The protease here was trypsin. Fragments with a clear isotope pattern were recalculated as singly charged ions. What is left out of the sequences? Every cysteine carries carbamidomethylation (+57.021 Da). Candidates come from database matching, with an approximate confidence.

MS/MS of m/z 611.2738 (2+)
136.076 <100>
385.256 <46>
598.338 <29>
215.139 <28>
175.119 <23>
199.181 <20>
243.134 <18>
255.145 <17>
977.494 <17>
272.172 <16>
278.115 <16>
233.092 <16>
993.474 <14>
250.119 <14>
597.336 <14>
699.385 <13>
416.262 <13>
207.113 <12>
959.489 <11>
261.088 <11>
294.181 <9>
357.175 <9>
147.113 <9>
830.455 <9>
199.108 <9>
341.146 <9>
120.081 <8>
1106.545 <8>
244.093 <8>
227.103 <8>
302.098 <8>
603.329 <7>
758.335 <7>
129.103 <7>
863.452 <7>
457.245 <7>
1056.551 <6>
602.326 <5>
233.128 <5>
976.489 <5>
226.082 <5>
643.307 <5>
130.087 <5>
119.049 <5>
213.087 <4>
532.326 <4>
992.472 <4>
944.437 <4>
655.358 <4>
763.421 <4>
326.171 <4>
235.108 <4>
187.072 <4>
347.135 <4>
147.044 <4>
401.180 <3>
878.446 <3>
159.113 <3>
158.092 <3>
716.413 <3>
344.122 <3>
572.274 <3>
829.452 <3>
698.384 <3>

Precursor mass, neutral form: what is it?
In daltons, 1220.533, from (m/z − 1.00728) × 2.

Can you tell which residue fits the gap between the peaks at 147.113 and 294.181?
Gap 147.068: phenylalanine (F), residue mass 147.068.

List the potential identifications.
YNSVDADYFK - firm

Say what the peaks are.
ion	m/z
y1	147.113
y2	294.181
y3	457.245
y4	572.274
y5	643.307
y6	758.335
y8	944.437
b2	278.115
y1-H2O	129.103
y1-NH3	130.087
b2-NH3	261.088
b3-H2O	347.135
a2	250.119
DAD internal	302.098
imm F	120.081
imm Y	136.076

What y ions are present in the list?
y1, y2, y3, y4, y5, y6 and y8.